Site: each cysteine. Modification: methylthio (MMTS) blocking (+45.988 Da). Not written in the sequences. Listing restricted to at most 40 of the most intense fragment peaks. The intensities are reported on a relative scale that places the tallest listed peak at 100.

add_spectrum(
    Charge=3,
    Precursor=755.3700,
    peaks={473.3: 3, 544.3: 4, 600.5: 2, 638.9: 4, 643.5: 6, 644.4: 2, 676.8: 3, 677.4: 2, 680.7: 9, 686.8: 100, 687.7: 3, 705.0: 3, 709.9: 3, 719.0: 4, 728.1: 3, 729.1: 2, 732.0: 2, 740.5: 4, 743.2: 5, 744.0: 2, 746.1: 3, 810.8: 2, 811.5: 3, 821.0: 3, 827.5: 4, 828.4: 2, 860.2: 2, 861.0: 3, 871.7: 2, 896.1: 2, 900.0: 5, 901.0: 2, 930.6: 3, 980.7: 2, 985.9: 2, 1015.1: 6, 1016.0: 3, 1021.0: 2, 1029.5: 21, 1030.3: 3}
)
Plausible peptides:
1. AYDDGTADKQFSHAIVAGIQR selected as M+1 (0.85)
Molecular formula: C98H151N29O33; Theoretical neutral mass: 2262.1029 Da; Share of listed intensity explained: 18%; Protein's organism: Bemisia tabaci; Measured neutral mass: 2263.088 Da (M+1 peak)
Peaks accounted for: y6 (643.5), y19^2 (1015.1), y17^2 (900.0), y8 (827.5), y5 (544.3), y13^2 (728.1), y15^2 (821.0), y4 (473.3), b17^2 (896.1), y16^2 (871.7), y8 13C (828.4), y6 13C (644.4)

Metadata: The sample originates from Bemisia tabaci. Experimental condition: material: whole adult insects; medium: cotton seedlings. The peptides come from proteins digested with trypsin. MS/MS acquired on LTQ Orbitrap Velos. The fragment scans are low resolution (about ±0.5 m/z).